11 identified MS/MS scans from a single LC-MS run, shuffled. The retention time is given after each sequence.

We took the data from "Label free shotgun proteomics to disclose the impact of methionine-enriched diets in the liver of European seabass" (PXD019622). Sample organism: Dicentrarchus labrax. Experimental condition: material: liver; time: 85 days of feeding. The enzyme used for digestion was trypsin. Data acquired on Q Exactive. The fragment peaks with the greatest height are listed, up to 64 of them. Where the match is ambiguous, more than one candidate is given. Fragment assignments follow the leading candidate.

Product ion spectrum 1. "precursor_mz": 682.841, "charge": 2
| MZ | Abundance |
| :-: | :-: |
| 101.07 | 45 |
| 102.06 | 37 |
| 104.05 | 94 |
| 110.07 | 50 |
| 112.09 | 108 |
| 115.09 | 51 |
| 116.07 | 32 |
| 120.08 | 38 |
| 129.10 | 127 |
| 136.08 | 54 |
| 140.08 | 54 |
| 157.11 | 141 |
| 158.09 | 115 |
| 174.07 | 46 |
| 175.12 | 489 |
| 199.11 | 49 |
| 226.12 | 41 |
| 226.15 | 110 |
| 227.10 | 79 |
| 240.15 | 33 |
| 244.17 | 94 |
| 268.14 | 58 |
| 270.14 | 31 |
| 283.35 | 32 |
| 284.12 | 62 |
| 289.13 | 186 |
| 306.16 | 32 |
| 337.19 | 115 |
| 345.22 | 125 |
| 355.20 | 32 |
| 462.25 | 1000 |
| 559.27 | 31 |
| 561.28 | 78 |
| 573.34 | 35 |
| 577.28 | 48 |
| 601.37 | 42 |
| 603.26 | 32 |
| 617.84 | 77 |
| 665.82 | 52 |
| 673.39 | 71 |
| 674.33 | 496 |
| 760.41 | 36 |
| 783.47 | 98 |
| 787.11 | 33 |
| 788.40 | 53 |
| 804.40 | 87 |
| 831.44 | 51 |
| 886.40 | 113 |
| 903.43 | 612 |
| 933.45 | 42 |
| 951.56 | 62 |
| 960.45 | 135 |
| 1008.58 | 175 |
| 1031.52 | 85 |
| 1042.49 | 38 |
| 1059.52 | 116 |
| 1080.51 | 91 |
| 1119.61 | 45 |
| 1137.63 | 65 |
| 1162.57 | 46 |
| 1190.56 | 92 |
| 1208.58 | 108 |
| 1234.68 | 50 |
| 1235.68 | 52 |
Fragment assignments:
175.12: y1
306.16: y2
462.25: y4
577.28: y5
804.40: y7
933.45: y8
1080.51: y9
1208.58: y10
561.28: b4
788.40: b6
903.43: b7
960.45: b8
1059.52: b9
1190.56: b10
157.11: y1-H2O
158.09: y1-NH3
289.13: y2-NH3
559.27: y5-H2O
268.14: b2-NH3
886.40: b7-NH3
1042.49: b9-NH3
760.41: a6
1031.52: a9
1162.57: a10
674.33: precursor-NH3 2+
101.07: imm. Q
102.06: imm. E
104.05: imm. M
112.09: imm. R-NH3
120.08: imm. F
Sequences that fit: {"RQFENLDGVMR": 0.99}
Recorded at 49.2 min

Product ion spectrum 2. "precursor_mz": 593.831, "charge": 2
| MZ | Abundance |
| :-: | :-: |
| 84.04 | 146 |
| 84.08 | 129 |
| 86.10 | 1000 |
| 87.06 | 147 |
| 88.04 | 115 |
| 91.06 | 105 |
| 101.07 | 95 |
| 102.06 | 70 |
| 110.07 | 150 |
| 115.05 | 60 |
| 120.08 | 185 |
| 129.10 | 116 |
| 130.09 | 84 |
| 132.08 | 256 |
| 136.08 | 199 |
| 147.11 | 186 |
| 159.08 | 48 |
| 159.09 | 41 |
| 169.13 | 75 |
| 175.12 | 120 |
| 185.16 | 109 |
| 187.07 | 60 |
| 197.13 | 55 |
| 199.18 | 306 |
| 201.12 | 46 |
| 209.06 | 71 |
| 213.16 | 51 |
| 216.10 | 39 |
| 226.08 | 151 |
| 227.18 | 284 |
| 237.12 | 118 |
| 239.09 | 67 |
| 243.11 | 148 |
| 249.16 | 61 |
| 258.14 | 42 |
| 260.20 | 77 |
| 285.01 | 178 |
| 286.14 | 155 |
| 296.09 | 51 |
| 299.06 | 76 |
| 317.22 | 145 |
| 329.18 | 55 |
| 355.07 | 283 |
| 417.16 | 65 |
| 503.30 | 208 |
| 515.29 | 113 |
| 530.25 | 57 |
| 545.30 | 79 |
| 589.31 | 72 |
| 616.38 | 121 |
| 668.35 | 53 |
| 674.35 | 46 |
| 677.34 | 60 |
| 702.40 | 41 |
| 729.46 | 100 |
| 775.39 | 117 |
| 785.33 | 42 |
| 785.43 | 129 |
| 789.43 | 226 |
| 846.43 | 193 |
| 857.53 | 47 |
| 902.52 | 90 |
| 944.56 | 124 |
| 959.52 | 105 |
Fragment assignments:
147.11: y1
260.20: y2
317.22: y3
503.30: y4
616.38: y5
729.46: y6
857.53: y7
944.56: y8
243.11: b2
129.10: y1-H2O
130.09: y1-NH3
226.08: b2-NH3
87.06: a1
329.18: int(SQL)
84.04: imm. Q-NH3
84.08: imm. K-NH3
86.10: imm. L/I
101.07: imm. Q
159.09: imm. W
Sequences that fit: {"NQSQLIWGIK": 0.99}
Recorded at 82.5 min

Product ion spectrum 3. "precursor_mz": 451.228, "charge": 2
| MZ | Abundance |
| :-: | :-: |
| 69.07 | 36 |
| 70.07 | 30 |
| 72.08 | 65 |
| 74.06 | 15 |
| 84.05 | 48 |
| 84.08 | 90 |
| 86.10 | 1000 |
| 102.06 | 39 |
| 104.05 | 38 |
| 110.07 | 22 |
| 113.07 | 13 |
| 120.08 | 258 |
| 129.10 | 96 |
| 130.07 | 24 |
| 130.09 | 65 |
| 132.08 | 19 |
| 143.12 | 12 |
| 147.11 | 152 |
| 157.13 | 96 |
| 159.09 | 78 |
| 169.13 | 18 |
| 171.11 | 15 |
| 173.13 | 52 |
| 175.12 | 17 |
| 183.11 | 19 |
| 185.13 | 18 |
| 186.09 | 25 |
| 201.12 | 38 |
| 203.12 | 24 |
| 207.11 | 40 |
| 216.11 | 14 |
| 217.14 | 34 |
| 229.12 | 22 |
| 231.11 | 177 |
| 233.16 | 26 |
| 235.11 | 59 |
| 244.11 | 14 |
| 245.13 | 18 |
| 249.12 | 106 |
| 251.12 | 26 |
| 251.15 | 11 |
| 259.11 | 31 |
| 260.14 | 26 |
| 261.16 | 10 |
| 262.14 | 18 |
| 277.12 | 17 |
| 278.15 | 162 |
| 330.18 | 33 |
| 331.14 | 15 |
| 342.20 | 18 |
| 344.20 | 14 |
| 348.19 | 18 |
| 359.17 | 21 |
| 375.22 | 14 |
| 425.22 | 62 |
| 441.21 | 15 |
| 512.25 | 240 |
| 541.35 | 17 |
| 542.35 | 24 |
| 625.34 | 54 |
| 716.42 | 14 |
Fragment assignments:
147.11: y1
278.15: y2
425.22: y3
512.25: y4
625.34: y5
277.12: b2
129.10: y1-H2O
130.09: y1-NH3
260.14: y2-H2O
259.11: b2-H2O
102.06: a1
249.12: a2
173.13: int(IS-CO)
183.11: int(IS-H2O)
201.12: int(IS)
207.11: int(SF-CO)
233.16: int(FI-CO)
235.11: int(SF)
261.16: int(FI)
330.18: int(FIS-H2O)
348.19: int(FIS)
84.05: imm. E-H2O
84.08: imm. K-NH3
86.10: imm. L/I
104.05: imm. M
120.08: imm. F
Sequences that fit: {"EFISFMK": 0.98}
Recorded at 87.5 min

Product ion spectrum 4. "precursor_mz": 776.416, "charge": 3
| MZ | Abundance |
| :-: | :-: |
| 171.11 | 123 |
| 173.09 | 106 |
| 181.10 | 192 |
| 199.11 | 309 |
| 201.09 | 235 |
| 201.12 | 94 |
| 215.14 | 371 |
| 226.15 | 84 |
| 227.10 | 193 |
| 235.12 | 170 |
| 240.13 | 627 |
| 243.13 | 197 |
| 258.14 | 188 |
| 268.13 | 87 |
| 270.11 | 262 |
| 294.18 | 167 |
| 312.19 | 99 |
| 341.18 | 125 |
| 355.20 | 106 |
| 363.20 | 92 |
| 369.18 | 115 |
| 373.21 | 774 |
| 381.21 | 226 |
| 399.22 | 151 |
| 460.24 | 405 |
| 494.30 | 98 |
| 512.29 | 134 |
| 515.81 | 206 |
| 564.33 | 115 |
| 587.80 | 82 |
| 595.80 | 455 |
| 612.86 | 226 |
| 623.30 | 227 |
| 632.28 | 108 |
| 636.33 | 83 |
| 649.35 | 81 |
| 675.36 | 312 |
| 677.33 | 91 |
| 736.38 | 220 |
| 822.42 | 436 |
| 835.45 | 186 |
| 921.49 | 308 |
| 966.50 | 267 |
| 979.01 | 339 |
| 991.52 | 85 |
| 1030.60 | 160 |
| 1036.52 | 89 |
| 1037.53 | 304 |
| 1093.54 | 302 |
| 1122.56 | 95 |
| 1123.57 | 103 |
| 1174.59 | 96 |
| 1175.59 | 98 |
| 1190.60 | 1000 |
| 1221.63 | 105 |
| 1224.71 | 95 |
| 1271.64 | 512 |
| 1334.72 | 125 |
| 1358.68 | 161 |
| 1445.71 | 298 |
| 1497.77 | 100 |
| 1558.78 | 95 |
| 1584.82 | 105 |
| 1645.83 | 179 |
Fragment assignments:
373.21: y3
460.24: y4
623.30: y5
736.38: y6
835.45: y7
966.50: y8
1037.53: y9
1174.59: y10
587.80: y10 2+
1271.64: y11
636.33: y11 2+
1358.68: y12
1445.71: y13
1558.78: y14
1645.83: y15
979.01: y18 2+
243.13: b2
258.14: y2-H2O
355.20: y3-H2O
215.14: a2
294.18: int(PTI-H2O)
312.19: int(PTI)
399.22: int(PTIS)
649.35: int(PHAMVI)
1175.59: y10 isotope
Sequences that fit: {"LEKPTISLSSPHAMVIYSPEK": 0.99}
Recorded at 76.1 min

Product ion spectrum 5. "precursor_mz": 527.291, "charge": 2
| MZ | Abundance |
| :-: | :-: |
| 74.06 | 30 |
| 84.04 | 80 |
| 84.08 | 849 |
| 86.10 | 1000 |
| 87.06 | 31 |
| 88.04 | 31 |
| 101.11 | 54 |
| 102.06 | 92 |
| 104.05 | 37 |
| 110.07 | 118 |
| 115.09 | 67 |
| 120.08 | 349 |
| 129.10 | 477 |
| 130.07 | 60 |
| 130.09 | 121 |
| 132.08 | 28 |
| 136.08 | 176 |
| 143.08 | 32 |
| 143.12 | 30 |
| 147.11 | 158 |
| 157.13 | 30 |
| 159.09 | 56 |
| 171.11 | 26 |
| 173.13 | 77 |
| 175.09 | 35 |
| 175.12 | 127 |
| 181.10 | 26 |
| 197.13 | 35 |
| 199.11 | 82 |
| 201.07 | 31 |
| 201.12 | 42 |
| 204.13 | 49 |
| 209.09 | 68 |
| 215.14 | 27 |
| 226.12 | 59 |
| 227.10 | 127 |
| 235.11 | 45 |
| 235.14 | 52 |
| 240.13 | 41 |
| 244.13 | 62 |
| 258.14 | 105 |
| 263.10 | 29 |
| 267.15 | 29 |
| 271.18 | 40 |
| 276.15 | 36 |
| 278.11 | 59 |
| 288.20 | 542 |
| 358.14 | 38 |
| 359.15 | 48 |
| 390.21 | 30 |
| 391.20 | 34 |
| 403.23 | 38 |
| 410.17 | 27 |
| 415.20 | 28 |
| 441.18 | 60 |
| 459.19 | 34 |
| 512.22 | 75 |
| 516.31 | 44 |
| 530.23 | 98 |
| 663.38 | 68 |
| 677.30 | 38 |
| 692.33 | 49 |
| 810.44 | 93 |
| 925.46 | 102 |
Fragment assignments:
175.12: y1
288.20: y2
403.23: y3
516.31: y4
663.38: y5
244.13: b2
391.20: b3
271.18: y2-NH3
226.12: b2-H2O
227.10: b2-NH3
101.11: a1
410.17: int(DFF)
84.08: imm. K-NH3
86.10: imm. L/I
88.04: imm. D
120.08: imm. F
Sequences that fit: {"KDFFIDLR": 0.99}
Recorded at 79.2 min

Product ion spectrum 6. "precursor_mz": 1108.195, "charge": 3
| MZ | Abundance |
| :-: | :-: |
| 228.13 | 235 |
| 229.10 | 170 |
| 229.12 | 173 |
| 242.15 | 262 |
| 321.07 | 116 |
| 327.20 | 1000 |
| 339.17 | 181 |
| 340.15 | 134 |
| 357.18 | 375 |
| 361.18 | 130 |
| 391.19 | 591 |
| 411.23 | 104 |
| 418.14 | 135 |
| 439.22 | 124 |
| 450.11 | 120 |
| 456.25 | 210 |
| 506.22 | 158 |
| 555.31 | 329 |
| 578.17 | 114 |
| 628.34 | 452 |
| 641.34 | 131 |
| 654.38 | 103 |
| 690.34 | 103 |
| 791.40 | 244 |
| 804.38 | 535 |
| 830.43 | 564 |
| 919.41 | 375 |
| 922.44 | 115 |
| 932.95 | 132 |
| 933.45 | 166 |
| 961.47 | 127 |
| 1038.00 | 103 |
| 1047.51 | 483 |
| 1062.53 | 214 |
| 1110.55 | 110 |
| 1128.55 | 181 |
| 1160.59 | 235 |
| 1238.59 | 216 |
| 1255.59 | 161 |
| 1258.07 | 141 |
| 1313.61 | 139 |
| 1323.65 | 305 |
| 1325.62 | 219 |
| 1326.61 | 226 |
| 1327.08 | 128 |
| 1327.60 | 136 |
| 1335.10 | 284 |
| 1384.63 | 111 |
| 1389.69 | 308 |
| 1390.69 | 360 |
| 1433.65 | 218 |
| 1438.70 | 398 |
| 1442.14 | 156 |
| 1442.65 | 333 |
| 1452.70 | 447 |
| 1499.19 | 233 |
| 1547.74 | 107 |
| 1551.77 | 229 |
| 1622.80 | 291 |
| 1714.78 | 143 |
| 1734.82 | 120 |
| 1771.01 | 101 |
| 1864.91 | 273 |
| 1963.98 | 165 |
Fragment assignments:
391.19: y3
506.22: y4
690.34: y6
804.38: y7
919.41: y8
1047.51: y9
1160.59: y10
1323.65: y11
1452.70: y12
1551.77: y13
1622.80: y14
1864.91: y16
932.95: y16 2+
1963.98: y17
1110.55: y19 2+
1335.10: y22 2+
1384.63: y23 2+
1442.14: y24 2+
327.20: b3
555.31: b5
654.38: b6
1038.00: y18-NH3 2+
1433.65: y24-NH3 2+
228.13: int(VQ)
229.12: int(LD)
242.15: int(QL)
321.07: int(C(cam)C(cam))
357.18: int(QLD)
418.14: int(C(cam)EQ)
450.11: int(C(cam)C(cam)E)
456.25: int(VQLD)
578.17: int(C(cam)C(cam)EQ)
933.45: y16 2+ isotope
1442.65: y24 2+ isotope
Sequences that fit: {"VVQLDVC(cam)C(cam)EQQVNQAVEYIKDNLADSER": 0.99}
Recorded at 141.9 min

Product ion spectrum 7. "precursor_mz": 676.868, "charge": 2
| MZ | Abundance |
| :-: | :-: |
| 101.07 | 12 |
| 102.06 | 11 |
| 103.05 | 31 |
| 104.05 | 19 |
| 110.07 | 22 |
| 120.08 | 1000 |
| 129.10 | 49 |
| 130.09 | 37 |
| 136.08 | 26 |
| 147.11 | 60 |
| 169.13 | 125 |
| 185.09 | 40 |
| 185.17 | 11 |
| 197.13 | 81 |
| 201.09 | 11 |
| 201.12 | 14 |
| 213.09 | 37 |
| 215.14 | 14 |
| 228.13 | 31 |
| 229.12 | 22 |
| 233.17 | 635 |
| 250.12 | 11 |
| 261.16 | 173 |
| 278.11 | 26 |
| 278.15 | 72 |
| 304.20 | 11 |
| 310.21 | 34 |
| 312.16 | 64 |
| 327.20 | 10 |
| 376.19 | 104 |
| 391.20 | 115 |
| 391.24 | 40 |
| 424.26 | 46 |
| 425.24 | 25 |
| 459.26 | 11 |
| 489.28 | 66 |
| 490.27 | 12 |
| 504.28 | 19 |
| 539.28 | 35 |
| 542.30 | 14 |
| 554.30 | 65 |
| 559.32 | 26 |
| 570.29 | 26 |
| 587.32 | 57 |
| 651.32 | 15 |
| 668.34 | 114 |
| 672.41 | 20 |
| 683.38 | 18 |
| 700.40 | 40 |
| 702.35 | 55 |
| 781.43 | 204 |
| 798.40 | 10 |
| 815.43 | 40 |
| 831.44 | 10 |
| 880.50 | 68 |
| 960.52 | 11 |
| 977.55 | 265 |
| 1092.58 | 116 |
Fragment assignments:
147.11: y1
278.15: y2
391.24: y3
554.30: y4
668.34: y5
781.43: y6
880.50: y7
977.55: y8
489.28: y8 2+
1092.58: y9
261.16: b2
376.19: b3
129.10: y1-H2O
130.09: y1-NH3
651.32: y5-NH3
960.52: y8-NH3
233.17: a2
169.13: int(PV-CO)
185.09: int(DP-CO)
197.13: int(PV)
201.12: int(LD-CO)
213.09: int(DP)
228.13: int(LN)
229.12: int(LD)
250.12: int(NY-CO)
278.11: int(NY)
310.21: int(PVL)
312.16: int(DPV)
327.20: int(VLN)
391.20: int(LNY)
424.26: int(PVLN)
425.24: int(LDPV)
490.27: int(VLNY)
504.28: int(LNYL)
587.32: int(PVLNY)
700.40: int(PVLNYL)
104.05: imm. M
120.08: imm. F
136.08: imm. Y
Sequences that fit: {"FLDPVLNYLMK": 0.99}
Recorded at 142.9 min

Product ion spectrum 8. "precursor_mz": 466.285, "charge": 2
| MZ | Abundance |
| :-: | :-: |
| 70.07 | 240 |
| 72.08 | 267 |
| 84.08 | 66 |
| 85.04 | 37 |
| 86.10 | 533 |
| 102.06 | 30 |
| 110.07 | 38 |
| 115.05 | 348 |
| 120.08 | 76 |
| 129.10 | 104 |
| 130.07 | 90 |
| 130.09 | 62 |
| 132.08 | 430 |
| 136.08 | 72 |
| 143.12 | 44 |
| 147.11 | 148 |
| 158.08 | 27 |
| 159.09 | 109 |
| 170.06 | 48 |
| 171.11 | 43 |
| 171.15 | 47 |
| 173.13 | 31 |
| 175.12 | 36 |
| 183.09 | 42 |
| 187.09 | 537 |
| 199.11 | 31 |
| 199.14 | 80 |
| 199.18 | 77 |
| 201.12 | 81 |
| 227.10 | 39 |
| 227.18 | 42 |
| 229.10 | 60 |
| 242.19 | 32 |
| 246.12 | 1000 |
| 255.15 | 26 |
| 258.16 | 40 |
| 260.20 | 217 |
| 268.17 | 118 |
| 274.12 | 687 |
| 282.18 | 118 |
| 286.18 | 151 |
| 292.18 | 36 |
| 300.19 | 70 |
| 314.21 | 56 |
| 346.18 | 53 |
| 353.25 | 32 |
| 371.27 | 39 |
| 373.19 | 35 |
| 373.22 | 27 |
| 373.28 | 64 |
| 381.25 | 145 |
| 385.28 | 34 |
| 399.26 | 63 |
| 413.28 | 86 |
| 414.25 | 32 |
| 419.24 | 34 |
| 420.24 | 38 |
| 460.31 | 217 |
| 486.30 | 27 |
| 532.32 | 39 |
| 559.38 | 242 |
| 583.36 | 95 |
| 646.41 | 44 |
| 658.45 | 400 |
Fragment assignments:
147.11: y1
260.20: y2
373.28: y3
460.31: y4
559.38: y5
658.45: y6
274.12: b2
373.19: b3
129.10: y1-H2O
130.09: y1-NH3
242.19: y2-H2O
414.25: y7-NH3 2+
246.12: a2
171.15: int(VV-CO)
173.13: int(SL-CO)
199.14: int(VV)
199.18: int(LL-CO)
201.12: int(SL)
227.18: int(LL)
268.17: int(VVS-H2O)
282.18: int(VSL-H2O)
286.18: int(VVS)
300.19: int(VSL)
314.21: int(SLL)
399.26: int(VVSL)
413.28: int(VSLL)
72.08: imm. V
84.08: imm. K-NH3
86.10: imm. L/I
159.09: imm. W
Sequences that fit: {"SWVVSLLK": 0.99}
Recorded at 103.2 min

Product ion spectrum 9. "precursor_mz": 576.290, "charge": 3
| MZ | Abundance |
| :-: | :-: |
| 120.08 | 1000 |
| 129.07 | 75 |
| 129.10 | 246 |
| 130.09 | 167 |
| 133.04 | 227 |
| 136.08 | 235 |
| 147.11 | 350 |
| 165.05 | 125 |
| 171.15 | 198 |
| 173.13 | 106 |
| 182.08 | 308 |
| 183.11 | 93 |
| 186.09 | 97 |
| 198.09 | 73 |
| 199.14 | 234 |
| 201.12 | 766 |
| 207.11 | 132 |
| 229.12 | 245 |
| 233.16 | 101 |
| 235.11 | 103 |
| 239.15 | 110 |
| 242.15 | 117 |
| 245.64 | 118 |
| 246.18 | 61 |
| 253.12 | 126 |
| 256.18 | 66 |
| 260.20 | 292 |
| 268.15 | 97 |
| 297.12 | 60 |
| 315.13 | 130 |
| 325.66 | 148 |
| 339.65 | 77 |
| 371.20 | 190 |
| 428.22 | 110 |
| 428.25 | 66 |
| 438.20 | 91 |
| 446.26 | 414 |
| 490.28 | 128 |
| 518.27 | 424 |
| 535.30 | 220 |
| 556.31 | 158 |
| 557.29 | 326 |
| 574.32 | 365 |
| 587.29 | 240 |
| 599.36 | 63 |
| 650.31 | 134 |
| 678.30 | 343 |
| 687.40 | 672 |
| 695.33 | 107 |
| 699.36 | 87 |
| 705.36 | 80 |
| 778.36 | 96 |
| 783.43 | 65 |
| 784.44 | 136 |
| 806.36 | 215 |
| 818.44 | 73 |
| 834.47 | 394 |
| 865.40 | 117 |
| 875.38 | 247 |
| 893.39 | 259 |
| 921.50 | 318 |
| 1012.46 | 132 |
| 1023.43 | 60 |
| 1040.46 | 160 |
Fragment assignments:
147.11: y1
260.20: y2
446.26: y4
574.32: y5
687.40: y6
834.47: y7
921.50: y8
256.18: b2
371.20: b3
518.27: b4
678.30: b5
339.65: b5 2+
806.36: b6
893.39: b7
1040.46: b8
129.10: y1-H2O
130.09: y1-NH3
428.25: y4-H2O
556.31: y5-H2O
557.29: y5-NH3
239.15: b2-NH3
120.08: b2-NH3 2+
875.38: b7-H2O
438.20: b7-H2O 2+
1023.43: b8-NH3
490.28: a4
650.31: a5
778.36: a6
865.40: a7
1012.46: a8
186.09: int(QG)
207.11: int(SF-CO)
235.11: int(SF)
242.15: int(LQ)
297.12: int(QGE-H2O)
315.13: int(QGE)
428.22: int(LQGE)
133.04: imm. C(cam)
Sequences that fit: {"VRDFC(cam)QSFLQGELK": 0.99}
Recorded at 83.1 min

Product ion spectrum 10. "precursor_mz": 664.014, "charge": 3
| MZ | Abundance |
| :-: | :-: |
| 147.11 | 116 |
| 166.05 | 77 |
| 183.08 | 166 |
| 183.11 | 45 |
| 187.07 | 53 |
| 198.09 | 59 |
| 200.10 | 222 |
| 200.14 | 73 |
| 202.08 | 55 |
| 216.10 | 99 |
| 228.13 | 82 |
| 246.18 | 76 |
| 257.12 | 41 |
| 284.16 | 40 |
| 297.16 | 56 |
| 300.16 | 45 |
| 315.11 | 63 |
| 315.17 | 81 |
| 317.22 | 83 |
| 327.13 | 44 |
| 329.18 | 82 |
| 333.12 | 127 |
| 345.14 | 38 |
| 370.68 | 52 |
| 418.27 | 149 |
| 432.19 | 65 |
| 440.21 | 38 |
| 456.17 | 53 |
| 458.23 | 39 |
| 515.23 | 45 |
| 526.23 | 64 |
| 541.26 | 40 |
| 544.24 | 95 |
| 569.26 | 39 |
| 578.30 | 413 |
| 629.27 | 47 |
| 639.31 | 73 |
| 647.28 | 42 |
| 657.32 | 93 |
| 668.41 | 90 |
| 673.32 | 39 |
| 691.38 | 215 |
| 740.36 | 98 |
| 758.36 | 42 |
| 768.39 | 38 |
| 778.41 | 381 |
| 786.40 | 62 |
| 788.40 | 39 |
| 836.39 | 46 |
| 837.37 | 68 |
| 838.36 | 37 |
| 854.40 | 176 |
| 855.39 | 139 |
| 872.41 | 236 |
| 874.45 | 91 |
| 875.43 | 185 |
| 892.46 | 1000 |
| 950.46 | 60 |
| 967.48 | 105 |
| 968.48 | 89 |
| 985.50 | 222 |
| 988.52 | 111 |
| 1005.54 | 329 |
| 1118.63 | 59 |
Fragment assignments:
147.11: y1
246.18: y2
317.22: y3
418.27: y4
578.30: y5
691.38: y6
778.41: y7
892.46: y8
1005.54: y9
1118.63: y10
200.10: b2
257.12: b3
544.24: b6
657.32: b7
758.36: b8
872.41: b9
985.50: b10
874.45: y8-H2O
875.43: y8-NH3
988.52: y9-NH3
183.08: b2-NH3
526.23: b6-H2O
639.31: b7-H2O
740.36: b8-H2O
854.40: b9-H2O
855.39: b9-NH3
967.48: b10-H2O
968.48: b10-NH3
187.07: int(GE)
198.09: int(TN-H2O)
200.14: int(NL-CO)
202.08: int(NS)
216.10: int(TN)
228.13: int(NL)
297.16: int(LNS-H2O)
300.16: int(GEL)
315.11: int(C(cam)TA-H2O)
315.17: int(LNS)
329.18: int(LTN)
333.12: int(C(cam)TA)
345.14: int(GTGE)
432.19: int(C(cam)TAV)
458.23: int(ELTN)
Sequences that fit: {"AQGTGELTNLLNSIC(cam)TAVK": 0.99}
Recorded at 142.1 min

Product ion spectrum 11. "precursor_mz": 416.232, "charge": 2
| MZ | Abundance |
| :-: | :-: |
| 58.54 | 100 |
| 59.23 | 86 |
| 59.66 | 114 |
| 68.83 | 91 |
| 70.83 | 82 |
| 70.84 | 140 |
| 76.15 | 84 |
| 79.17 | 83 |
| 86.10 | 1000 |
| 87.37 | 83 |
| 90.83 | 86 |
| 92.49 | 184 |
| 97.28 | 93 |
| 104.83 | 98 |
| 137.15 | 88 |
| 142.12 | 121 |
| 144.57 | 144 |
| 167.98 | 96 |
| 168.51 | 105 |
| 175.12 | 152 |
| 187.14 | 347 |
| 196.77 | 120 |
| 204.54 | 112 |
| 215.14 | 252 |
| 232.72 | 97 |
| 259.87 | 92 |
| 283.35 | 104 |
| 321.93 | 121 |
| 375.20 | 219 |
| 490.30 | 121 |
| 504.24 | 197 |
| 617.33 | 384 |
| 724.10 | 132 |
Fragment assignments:
175.12: y1
375.20: y3
504.24: y4
617.33: y5
215.14: b2
187.14: a2
86.10: imm. L/I
Sequences that fit: {"LTLEAER": 0.95}
Recorded at 32.3 min